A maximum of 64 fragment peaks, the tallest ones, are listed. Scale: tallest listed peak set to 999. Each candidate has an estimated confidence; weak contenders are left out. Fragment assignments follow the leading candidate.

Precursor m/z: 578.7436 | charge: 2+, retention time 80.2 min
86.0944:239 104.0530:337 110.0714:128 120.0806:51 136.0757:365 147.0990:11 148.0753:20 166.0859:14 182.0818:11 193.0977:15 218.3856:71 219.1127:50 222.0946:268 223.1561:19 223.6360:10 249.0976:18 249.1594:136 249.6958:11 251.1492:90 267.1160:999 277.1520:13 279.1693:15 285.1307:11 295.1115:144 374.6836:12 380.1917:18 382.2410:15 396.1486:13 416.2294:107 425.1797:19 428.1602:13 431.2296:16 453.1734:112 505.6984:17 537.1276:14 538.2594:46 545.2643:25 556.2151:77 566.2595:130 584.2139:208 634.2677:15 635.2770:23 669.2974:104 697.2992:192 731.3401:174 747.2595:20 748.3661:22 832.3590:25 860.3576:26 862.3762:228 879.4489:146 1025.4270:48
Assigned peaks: 166.09 y1 +F; 279.17 y2 +L; 416.23 y3 +H; 545.26 y4 +E; 731.34 y6 +GE; 862.38 y7 +M; 1025.43 y8 +Y; 295.11 b2 +MY; 148.08 y1-H2O; 267.12 a2; 223.16 internal HL-CO; 251.15 internal HL; 380.19 internal EHL; 396.15 internal EEH; 453.17 internal GEEH; 86.09 imm L/I; 104.05 imm M; 110.07 imm H; 120.08 imm F; 136.08 imm Y
Sequence: MYMGEEHLF
Confidence: near certain, 99%
Molecular formula: C52H73N11O15S2; Theoretical neutral mass: 1155.4729 Da; Precursor mass error: -0.2 ppm; Share of listed intensity explained: 64%; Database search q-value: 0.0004; From protein: Heat shock protein 105 kDa (HSPH1, Q92598); Taxon: Homo sapiens; Residues whose order the peaks leave open: G4-E5

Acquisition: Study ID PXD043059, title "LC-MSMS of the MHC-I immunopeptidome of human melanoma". The sample comes from Homo sapiens. Experimental condition: extract: MHC class I immunoprecipitated peptides. There was no protease digestion in this experiment. Analysis was carried out on orbitrap.